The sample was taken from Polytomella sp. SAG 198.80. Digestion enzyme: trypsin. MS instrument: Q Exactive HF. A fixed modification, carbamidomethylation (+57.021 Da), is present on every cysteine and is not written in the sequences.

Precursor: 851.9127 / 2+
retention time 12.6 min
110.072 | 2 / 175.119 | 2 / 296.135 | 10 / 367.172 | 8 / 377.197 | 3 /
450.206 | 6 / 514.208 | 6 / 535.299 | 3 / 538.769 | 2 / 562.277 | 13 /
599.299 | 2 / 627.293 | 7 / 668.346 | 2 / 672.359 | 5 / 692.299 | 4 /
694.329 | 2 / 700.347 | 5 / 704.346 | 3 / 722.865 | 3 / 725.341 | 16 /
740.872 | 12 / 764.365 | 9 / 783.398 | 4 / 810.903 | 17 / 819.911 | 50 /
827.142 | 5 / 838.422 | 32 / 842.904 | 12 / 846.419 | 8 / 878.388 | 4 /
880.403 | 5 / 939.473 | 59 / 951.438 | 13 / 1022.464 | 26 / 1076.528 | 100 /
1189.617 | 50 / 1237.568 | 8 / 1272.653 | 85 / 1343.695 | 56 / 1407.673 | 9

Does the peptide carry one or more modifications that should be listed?
Yes, record oxidation on M5.

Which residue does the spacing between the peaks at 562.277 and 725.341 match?
gap=163.064; residue=tyrosine (Y); residue mass=163.063

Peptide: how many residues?
15 residues long.

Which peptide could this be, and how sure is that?
TGHAM[Oxidation]LHTLYGQAMR
ID confidence: very strong

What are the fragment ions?
immonium H	110.072
y(1)	175.119
b(3)	296.135
b(4)	367.172
y(3)	377.197
b(5)-CH4SO	450.206
b(5)	514.208
y(9)^2+	538.769
y(5)	562.277
a(6)	599.299
b(6)	627.293
b(7)-CH4SO	700.347
y(12)^2+	704.346
y(6)	725.341
precursor-CH4SO^2+	819.911
y(7)	838.422
precursor-H2O^2+	842.904
y(8)	939.473
y(9)	1076.528
y(10)	1189.617
y(11)-CH4SO	1272.653
y(12)-CH4SO	1343.695